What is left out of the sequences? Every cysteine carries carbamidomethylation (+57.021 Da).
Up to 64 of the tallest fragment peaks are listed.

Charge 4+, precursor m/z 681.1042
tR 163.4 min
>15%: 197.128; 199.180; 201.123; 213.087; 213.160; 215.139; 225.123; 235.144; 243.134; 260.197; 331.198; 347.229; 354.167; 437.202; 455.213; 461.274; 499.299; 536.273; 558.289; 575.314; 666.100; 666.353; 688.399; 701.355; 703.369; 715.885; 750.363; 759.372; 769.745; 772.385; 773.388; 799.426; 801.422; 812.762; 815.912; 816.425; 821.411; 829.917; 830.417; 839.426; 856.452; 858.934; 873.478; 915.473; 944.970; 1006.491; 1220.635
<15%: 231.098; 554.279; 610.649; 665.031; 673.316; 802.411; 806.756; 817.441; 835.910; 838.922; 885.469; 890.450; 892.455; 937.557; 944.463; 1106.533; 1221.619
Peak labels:
| m/z | ion |
|---|---|
| 260.197 | y(2) |
| 347.229 | y(3) |
| 461.274 | y(4) |
| 575.314 | y(5) |
| 688.399 | y(6) |
| 873.478 | y(8) |
| 243.134 | b(2) |
| 821.411 | b(21)+++ |
| 558.289 | y(5)-NH3 |
| 799.426 | y(7)-NH3 |
| 856.452 | y(8)-NH3 |
| 225.123 | b(2)-H2O |
| 354.167 | b(3)-H2O |
| 455.213 | b(4)-H2O |
| 554.279 | b(5)-H2O |
| 830.417 | b(14)-H2O++ |
| 944.970 | b(16)-NH3++ |
| 215.139 | a(2) |
| 201.123 | internal TV |
| 213.087 | internal ET-H2O |
| 231.098 | internal ET |
Best hit: ELETVDFKDKLEETK[Carbamyl]GQINNSIK
Confidence: uncertain, 60%
Alternatives: ELETVDFK[Carbamyl]DKLEETKGQINNSIK (outside chance, 15%); ELETVDFKDK[Carbamyl]LEETKGQINNSIK (outside chance, 10%)
Positional isomers that this scan does not fully resolve.
Source protein: Serpin B5 (SERPINB5, P36952)
Species: Homo sapiens

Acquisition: Derived from Homo sapiens. Conditions of this sample: strain: LoVo. Digestion: trypsin. Acquired with HCD fragmentation.